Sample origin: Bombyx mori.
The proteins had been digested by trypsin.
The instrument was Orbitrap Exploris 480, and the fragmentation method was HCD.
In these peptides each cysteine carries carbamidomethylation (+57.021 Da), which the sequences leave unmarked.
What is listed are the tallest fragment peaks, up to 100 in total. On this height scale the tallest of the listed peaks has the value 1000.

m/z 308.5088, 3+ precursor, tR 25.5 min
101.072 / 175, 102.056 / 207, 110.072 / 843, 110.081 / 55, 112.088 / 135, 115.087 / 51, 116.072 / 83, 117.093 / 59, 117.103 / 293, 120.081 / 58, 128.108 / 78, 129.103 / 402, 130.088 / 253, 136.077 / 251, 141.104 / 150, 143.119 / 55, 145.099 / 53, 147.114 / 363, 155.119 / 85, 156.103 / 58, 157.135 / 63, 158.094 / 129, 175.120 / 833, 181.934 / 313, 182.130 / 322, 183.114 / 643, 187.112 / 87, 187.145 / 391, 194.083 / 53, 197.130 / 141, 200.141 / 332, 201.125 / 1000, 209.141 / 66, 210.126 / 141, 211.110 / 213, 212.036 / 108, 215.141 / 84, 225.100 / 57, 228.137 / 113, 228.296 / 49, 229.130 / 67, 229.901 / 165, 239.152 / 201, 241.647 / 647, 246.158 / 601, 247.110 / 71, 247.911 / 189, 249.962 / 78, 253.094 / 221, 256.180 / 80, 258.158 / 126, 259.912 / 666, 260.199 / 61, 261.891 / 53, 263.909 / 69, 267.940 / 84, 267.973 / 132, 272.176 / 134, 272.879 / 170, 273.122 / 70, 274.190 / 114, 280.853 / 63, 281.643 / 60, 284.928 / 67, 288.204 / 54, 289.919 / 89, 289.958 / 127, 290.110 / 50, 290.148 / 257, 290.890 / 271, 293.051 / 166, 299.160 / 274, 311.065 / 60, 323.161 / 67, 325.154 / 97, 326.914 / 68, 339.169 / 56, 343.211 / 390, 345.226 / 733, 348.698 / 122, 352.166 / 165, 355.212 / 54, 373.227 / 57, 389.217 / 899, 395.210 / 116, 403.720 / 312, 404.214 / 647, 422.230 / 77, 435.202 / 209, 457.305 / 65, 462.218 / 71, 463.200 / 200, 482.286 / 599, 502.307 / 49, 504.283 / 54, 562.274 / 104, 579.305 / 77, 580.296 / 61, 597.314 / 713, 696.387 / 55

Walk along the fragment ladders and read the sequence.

Given a precursor m/z of 308.5088 and a charge of 3+, the neutral mass equals 922.505 Da.

With water plus a proton (19.018) as the starting point, the y ladder from the C-terminus reads:
y1 175.120: +156.102 = R
y2 246.158: +71.038 = A
y3 345.226: +99.068 = V
y4 482.286: +137.060 = H
y5 597.314: +115.028 = D
y6 696.387: +99.073 = V
Last y ion to whole peptide (MH+): 227.12 = a gap (could be A + R, or L/I + N, or Q + V, in either order)

Reading, N- to C-terminus: (227.12 Da)VDHVAR (unresolved stretches are given as masses).

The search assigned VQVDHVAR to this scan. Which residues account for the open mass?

The gap of 227.12 is VQ, calculated 227.127.
Its calculated mass is 922.498 Da, and the precursor gives 922.505.

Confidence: high
Ions assigned: 101.072 is Imm-Q, 110.072 is Imm-H, 112.088 is Imm-R-NH3, 158.094 is y1-NH3, 175.120 is y1, 200.141 is a2, 210.126 is b2-H2O, 211.110 is b2-NH3, 228.137 is b2, 229.130 is y2-NH3, 241.647 is y4^2, 246.158 is y2, 290.148 is b5^2, 299.160 is y5^2, 345.226 is y3, 348.698 is y6^2, 352.166 is internal-VDH, 403.720 is y7-H2O^2, 404.214 is y7-NH3^2, 482.286 is y4, 579.305 is y5-H2O, 597.314 is y5, 696.387 is y6